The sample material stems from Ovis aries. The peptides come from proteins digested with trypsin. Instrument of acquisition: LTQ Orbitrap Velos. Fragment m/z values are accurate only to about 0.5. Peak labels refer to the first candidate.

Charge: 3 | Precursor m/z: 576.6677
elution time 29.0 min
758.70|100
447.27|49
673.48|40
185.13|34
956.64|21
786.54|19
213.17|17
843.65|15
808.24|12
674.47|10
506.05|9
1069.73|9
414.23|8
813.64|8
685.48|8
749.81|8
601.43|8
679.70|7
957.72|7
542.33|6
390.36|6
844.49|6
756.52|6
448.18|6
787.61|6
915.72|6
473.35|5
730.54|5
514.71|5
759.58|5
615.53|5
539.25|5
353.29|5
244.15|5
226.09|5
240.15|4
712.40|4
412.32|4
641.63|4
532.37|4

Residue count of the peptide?
Length: 16 residues.

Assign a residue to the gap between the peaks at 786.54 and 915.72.
The residue mass of glutamate (E) is 129.04, which matches the gap of 129.18.

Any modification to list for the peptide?
No modification to report.

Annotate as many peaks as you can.
390.36 [y3 +NEK], 447.27 [y4 +G], 673.48 [y6 +LI], 786.54 [y7 +L], 915.72 [y8 +E], 615.53 [y11(2+) +GEK], 679.70 [y12(2+) +K], 758.70 [y14(2+) +SA], 506.05 [y14(3+)], 808.24 [y15(2+) +V], 213.17 [b2 +LV], 685.48 [b7], 813.64 [b8 +K], 641.63 [b12(2+)], 542.33 [y5-H2O], 353.29 [b4-H2O], 185.13 [a2], 749.81 [y14-H2O(2+) or y14-NH3(2+)], 448.18 [y4 13C], 674.47 [y6 13C], 787.61 [y7 13C]

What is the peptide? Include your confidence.
LVSAKGEKELLIGNEK (99%)

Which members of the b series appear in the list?
b2, b7, b8 and b12.

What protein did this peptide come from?
Fibrinogen alpha chain (JEQ12_007053, A0A835ZZ97), residues 467 to 482; it is shared, with other genes numbering 1.

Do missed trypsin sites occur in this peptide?
Uncut after K5 and K8; total 2.

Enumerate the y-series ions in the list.
y3, y4, y6, y7, y8, y11, y12, y14 and y15.